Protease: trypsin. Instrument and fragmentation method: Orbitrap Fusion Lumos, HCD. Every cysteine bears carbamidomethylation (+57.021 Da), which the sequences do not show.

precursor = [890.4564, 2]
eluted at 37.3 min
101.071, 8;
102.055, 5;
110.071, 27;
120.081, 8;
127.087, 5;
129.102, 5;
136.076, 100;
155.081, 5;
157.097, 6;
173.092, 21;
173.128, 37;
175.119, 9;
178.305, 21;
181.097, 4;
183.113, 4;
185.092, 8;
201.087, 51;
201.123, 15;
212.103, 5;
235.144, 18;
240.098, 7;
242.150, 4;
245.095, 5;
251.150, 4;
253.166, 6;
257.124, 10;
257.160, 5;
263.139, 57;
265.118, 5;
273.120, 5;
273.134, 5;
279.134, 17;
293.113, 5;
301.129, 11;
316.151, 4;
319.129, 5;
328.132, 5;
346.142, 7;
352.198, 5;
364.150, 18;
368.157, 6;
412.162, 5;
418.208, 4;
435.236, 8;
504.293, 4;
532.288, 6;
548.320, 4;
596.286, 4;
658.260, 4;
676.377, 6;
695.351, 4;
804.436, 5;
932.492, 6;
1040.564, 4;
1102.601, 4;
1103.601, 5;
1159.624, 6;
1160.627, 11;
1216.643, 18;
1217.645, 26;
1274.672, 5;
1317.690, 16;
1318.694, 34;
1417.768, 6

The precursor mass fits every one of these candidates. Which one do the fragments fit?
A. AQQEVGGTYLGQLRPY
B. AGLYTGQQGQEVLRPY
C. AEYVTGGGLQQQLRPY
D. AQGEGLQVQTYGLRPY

Choice C (AEYVTGGGLQQQLRPY).

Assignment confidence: near certain, 99%
Assignments:
y2 279.13
y3 435.24
y4 548.32
y5 676.38
y6 804.44
y7 932.49
y9 1102.60
y10 1159.62
y11 1216.64
y12 1317.69
b2 201.09
b3 364.15
y3-NH3 418.21
b3-H2O 346.14
a2 173.09
internal-TGGG 273.12
Imm-Q 101.07
Imm-E 102.06
Imm-Y 136.08
y9 13C 1103.60
y11 13C 1217.65